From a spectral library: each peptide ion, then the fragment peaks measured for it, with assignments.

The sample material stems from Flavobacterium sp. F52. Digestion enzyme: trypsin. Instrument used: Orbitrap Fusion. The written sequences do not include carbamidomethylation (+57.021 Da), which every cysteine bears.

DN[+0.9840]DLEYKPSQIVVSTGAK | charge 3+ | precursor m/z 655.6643
231.064 16 b2
292.168 5
328.078 8 b3-18
331.198 7 y7^2
339.157 4
346.089 56 b3
358.156 7
376.216 7 y4
400.179 5
413.168 8
418.202 5
426.233 9 PSQI internal
431.174 6 a4
437.742 5
440.217 4
441.162 6 b4-18
449.218 4
459.173 18 b4
463.250 16 y5
469.726 6
470.765 5
473.181 9
473.727 5
495.277 8 y10^2
510.292 6
525.295 5
536.314 6
543.812 20 y11^2
554.327 7
562.317 82 y6
570.205 10 b5-18
574.249 6
577.267 5
578.750 6
581.284 4
583.252 4
583.976 4
587.259 5 b10-18^2
587.354 5
587.759 7 b10-17^2
588.212 27 b5
588.291 5
593.282 5
596.268 6 b10^2
596.771 8 b10^2 iso1
598.843 4 y12-18^2
600.754 6
604.308 6
605.597 6
607.859 17 y12^2
610.595 4
612.967 5
615.829 5
617.657 10
627.305 6
628.253 6
630.309 5
631.336 5
638.806 11
640.310 5
642.622 11
642.844 5
644.327 5
647.172 5
650.000 18 prec-17^3
650.323 19
652.802 10 b11^2
653.300 13 b11^2 iso1
657.296 13
661.386 91 y7
680.874 9 y13-17^2
689.389 88 y13^2
691.304 4
691.656 4
696.377 5
700.374 5
734.347 9
735.417 8
744.910 23 y14-18^2
745.307 5
745.404 28 y14-17^2
751.267 15 b6
753.907 100 y14^2
757.374 6
766.382 6
774.470 36 y8
777.306 5
801.938 4 y15-17^2
810.452 69 y15^2
810.955 81 y15^2 iso1
834.331 5
867.965 26 y16^2
882.933 5
888.784 5
897.406 6
898.328 10
902.824 5
926.479 4
930.472 5
1086.619 12 y11
Assignment confidence: 95%

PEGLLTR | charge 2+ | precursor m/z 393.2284
227.105 2 b2
259.140 2 y2-17
276.167 1 y2
284.125 3 b3
285.140 3
286.139 2
300.156 2 EGL internal
331.234 4
364.727 1
369.211 2 a4
372.223 3 y3-17
384.723 1 prec-17^2
389.249 5 y3
397.207 1 b4
398.218 7
427.241 1
468.290 4
469.254 4
482.293 2
482.299 1
502.335 5 y4
515.329 1
540.323 1
542.327 2 y5-17
559.354 84 y5
615.357 13
616.328 1
670.386 5 y6-18
671.372 4 y6-17
688.395 100 y6
698.403 1
716.383 1
Assignment confidence: 99%